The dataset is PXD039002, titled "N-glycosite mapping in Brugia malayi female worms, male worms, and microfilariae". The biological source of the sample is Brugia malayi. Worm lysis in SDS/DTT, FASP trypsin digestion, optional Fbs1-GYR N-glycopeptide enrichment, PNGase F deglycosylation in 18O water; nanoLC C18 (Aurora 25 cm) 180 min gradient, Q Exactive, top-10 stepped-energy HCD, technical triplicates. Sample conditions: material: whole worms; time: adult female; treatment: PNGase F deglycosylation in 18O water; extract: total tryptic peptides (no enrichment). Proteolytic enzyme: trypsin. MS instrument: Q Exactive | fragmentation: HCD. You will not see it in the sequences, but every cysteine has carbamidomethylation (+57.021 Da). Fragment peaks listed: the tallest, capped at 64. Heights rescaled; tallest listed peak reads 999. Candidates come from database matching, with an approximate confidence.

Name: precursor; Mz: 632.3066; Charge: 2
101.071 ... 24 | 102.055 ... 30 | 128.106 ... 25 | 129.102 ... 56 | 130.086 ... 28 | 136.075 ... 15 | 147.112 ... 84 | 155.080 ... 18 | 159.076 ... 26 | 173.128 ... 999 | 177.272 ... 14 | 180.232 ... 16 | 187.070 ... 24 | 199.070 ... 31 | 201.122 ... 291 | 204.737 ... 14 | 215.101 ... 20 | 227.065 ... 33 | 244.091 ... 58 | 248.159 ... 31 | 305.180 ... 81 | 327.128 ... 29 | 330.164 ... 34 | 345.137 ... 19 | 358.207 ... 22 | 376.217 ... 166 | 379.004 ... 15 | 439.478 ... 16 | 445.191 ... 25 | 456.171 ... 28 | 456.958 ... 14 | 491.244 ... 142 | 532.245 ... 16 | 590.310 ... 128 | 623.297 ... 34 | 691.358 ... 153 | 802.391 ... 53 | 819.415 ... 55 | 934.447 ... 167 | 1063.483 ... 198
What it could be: {"SLEDQTVDAGTK": 0.99}
Modifications: none
Formula: C51H86N14O23
Monoisotopic mass: 1262.5990 Da
Precursor error: -0.3 ppm
Matched intensity: 93%
Backbone bonds with an ion: 10 of 11
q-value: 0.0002
Observed mass: 1262.599 Da
Residues whose order the peaks leave open: S1-L2
Marked peaks:
101.071 ... 24 = Imm-Q | 102.055 ... 30 = Imm-E | 128.106 ... 25 = n/a | 129.102 ... 56 = y1-18 | 130.086 ... 28 = y1-17 | 136.075 ... 15 = n/a | 147.112 ... 84 = y1 | 155.080 ... 18 = n/a | 159.076 ... 26 = internal GT | 173.128 ... 999 = a2 | 177.272 ... 14 = n/a | 180.232 ... 16 = n/a | 187.070 ... 24 = internal DA | 199.070 ... 31 = n/a | 201.122 ... 291 = b2 | 204.737 ... 14 = n/a | 215.101 ... 20 = internal VD | 227.065 ... 33 = n/a | 244.091 ... 58 = internal DQ | 248.159 ... 31 = y2 | 305.180 ... 81 = y3 | 327.128 ... 29 = internal DQT-18 | 330.164 ... 34 = b3 | 345.137 ... 19 = internal DQT | 358.207 ... 22 = y4-18 | 376.217 ... 166 = y4 | 379.004 ... 15 = n/a | 439.478 ... 16 = n/a | 445.191 ... 25 = b4 | 456.171 ... 28 = n/a | 456.958 ... 14 = n/a | 491.244 ... 142 = y5 | 532.245 ... 16 = y10^2 | 590.310 ... 128 = y6 | 623.297 ... 34 = precursor-18^2 | 691.358 ... 153 = y7 | 802.391 ... 53 = y8-17 | 819.415 ... 55 = y8 | 934.447 ... 167 = y9 | 1063.483 ... 198 = y10